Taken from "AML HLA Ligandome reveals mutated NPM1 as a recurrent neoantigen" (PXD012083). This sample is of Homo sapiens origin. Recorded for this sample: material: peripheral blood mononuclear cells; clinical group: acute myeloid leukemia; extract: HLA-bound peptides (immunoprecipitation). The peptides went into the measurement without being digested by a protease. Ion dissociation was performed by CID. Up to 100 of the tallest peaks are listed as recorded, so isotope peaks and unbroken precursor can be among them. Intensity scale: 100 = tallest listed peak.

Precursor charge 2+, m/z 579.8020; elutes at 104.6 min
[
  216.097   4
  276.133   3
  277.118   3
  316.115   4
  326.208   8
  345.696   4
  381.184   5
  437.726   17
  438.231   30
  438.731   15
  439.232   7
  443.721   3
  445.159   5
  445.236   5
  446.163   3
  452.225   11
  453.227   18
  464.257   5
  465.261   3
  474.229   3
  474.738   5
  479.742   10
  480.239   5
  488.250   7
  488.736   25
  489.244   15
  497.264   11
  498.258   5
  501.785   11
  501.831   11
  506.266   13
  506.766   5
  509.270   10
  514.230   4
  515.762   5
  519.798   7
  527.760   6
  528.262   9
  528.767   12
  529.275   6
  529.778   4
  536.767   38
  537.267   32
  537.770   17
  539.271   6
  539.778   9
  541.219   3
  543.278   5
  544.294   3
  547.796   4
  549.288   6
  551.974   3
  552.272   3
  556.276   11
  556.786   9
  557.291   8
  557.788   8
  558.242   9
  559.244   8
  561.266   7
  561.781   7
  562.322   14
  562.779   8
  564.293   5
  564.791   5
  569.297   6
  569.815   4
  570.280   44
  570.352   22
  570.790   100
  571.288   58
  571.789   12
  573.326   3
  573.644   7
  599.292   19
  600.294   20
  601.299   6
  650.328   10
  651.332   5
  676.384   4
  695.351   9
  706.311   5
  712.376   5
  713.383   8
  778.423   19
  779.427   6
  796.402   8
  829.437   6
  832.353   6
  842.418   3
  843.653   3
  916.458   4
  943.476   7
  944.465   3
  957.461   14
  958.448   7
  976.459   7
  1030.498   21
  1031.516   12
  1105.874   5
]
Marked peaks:
mz,ion
381.184,y3 +SQF
509.270,y4 +K
695.351,y5 +W
796.402,y6 +T
943.476,y7 +F
1030.498,y8 +S
515.762,y8²⁺
464.257,b4
650.328,b5 +W
778.423,b6 +K
497.264,b8²⁺ +SQ
277.118,y2-NH3
488.250,b8-H2O²⁺
570.790,p-H2O²⁺
465.261,b4 iso1
571.288,p-H2O²⁺ iso1
571.789,p-H2O²⁺ iso2
651.332,b5 iso1
779.427,b6 iso1
Candidates:
- KSFTWKSQF (confidence 99%)
Mods: none; Elemental formula: C56H79N13O14; Precursor error: +2.2 ppm; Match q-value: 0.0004; Protein match: Zinc finger protein 585B (ZNF585B, Q52M93); Taxon: Homo sapiens; Precursor neutral mass: 1157.589 Da